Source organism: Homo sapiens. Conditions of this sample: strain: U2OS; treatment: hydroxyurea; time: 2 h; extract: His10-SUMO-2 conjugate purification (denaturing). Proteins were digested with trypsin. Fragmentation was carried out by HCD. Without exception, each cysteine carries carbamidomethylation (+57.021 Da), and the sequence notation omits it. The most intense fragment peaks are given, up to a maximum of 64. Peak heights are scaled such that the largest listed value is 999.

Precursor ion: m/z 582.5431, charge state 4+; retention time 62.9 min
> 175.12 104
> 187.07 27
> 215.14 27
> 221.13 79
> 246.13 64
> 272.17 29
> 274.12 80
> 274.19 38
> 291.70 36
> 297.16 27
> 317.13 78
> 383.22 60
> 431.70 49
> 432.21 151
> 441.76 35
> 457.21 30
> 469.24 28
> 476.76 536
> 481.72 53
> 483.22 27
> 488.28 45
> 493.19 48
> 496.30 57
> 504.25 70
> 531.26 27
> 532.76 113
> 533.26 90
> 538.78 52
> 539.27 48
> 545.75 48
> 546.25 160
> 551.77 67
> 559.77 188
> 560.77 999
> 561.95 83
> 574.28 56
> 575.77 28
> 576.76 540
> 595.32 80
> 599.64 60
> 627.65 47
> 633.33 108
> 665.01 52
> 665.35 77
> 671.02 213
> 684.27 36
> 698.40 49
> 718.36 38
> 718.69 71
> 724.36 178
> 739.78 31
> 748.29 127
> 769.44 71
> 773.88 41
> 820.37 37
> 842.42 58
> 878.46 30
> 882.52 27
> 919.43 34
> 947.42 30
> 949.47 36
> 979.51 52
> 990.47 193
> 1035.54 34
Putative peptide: [Carbamyl]-LCLTLHNNEGSYLAHTQGKK (almost certain, 99%)
Mods: carbamylation on the N-terminus
Molecular formula: C99H159N31O32S
Monoisotopic mass: 2326.1488 Da
Precursor error: -2.4 ppm
Explained intensity: 35%
Cleavages seen: 10 of 19
Organism: Homo sapiens
Observed mass: 2326.143 Da
Stretches of unproven order: N7-E9, G10-Y12, H15-K20
Explained peaks:
> 175.12 104 [?]
> 187.07 27 [?]
> 215.14 27 [?]
> 221.13 79 [?]
> 246.13 64 [?]
> 272.17 29 [?]
> 274.12 80 [?]
> 274.19 38 [?]
> 291.70 36 [?]
> 297.16 27 [?]
> 317.13 78 [b2]
> 383.22 60 [?]
> 431.70 49 [?]
> 432.21 151 [?]
> 441.76 35 [y8^2]
> 457.21 30 [?]
> 469.24 28 [?]
> 476.76 536 [?]
> 481.72 53 [?]
> 483.22 27 [?]
> 488.28 45 [?]
> 493.19 48 [?]
> 496.30 57 [?]
> 504.25 70 [?]
> 531.26 27 [b4]
> 532.76 113 [?]
> 533.26 90 [?]
> 538.78 52 [?]
> 539.27 48 [?]
> 545.75 48 [?]
> 546.25 160 [?]
> 551.77 67 [?]
> 559.77 188 [?]
> 560.77 999 [b9-18^2]
> 561.95 83 [y15^3]
> 574.28 56 [?]
> 575.77 28 [?]
> 576.76 540 [?]
> 595.32 80 [y11^2]
> 599.64 60 [y16^3]
> 627.65 47 [?]
> 633.33 108 [y17^3]
> 665.01 52 [?]
> 665.35 77 [?]
> 671.02 213 [y18^3]
> 684.27 36 [?]
> 698.40 49 [y6]
> 718.36 38 [?]
> 718.69 71 [?]
> 724.36 178 [y19^3]
> 739.78 31 [?]
> 748.29 127 [?]
> 769.44 71 [y7]
> 773.88 41 [y14^2]
> 820.37 37 [?]
> 842.42 58 [y15^2]
> 878.46 30 [?]
> 882.52 27 [y8]
> 919.43 34 [?]
> 947.42 30 [?]
> 949.47 36 [y17^2]
> 979.51 52 [?]
> 990.47 193 [?]
> 1035.54 34 [?]